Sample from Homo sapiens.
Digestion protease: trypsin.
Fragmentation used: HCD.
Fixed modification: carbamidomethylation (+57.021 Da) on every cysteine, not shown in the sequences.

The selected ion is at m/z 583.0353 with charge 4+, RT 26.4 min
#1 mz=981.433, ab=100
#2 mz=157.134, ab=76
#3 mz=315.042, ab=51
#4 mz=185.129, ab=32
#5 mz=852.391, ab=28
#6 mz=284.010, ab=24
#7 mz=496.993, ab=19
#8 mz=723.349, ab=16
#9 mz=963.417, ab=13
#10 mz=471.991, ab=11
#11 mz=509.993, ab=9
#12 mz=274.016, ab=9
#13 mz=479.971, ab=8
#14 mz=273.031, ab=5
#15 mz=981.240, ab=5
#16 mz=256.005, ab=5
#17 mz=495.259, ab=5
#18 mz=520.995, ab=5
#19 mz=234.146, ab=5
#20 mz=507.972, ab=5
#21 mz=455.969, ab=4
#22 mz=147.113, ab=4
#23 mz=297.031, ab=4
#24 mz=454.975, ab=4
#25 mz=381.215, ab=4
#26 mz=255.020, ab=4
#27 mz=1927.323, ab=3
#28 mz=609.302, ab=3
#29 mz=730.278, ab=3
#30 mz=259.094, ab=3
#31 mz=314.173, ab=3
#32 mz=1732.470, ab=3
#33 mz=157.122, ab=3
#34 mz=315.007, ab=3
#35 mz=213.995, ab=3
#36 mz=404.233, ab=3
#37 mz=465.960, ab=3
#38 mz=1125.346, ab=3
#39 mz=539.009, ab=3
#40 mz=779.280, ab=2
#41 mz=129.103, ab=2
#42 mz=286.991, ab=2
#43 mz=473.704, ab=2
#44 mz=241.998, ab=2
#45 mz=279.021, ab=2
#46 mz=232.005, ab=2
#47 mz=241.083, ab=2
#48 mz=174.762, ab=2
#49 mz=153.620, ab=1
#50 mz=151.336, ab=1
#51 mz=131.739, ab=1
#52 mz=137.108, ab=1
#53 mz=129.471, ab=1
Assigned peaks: y1 +K at 147.113, y2 +S at 234.146, y3 +F at 381.215, y4 +N at 495.259, y5 +N at 609.302, y6 +N at 723.349, y7 +E at 852.391, y8 +E at 981.433, y1-18 at 129.103, y8-18 at 963.417, int(AIE) at 314.173
Assignment: [+43.0058]-EHEKEVLQKAIEENNNFSK, probable, 90%
Formula: C99H157N29O36 | Explained intensity: 35% | Backbone bonds with an ion: 8 of 18 | Protein match: Stathmin (STMN1, P16949) | Location: 77-95 | Species: Homo sapiens | Order not fixed by the main ion series: E1-I11